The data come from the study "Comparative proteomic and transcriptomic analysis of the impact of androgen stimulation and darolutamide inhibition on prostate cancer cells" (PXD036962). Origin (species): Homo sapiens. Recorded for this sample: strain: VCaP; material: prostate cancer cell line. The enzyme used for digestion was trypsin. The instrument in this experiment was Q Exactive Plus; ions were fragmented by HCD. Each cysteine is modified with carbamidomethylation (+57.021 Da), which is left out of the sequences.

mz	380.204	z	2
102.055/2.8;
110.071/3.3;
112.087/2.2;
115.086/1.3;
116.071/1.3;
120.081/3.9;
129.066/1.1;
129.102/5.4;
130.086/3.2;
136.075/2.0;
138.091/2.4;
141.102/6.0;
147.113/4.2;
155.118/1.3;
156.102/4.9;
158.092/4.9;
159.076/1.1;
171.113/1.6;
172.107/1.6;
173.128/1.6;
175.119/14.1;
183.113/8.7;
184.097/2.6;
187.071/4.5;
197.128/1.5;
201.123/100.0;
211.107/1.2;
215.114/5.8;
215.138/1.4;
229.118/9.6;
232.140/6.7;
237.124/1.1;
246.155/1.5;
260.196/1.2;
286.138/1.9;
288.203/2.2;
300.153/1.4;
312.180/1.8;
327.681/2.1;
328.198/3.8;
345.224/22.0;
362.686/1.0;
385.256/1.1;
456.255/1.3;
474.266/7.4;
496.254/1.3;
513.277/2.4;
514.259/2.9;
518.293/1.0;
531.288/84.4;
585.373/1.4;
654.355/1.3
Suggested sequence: DLGEIGR, probability 95%
Share of listed intensity explained: 79%
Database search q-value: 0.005
From protein: Dual specificity mitogen-activated protein kinase kinase 4 (MAP2K4, P45985)
Location: 104-110
Protein's organism: Homo sapiens
Assignments: 102.055 [imm. E], 112.087 [imm. R-NH3], 158.092 [y1-NH3], 159.076 [internal GE-CO], 171.113 [internal LG], 175.119 [y1], 187.071 [internal GE], 201.123 [a2], 211.107 [b2-H2O], 215.114 [y2-NH3], 229.118 [b2], 232.140 [y2], 286.138 [b3], 300.153 [internal LGE], 328.198 [y3-NH3], 345.224 [y3], 456.255 [y4-H2O], 474.266 [y4], 513.277 [y5-H2O], 514.259 [y5-NH3], 531.288 [y5]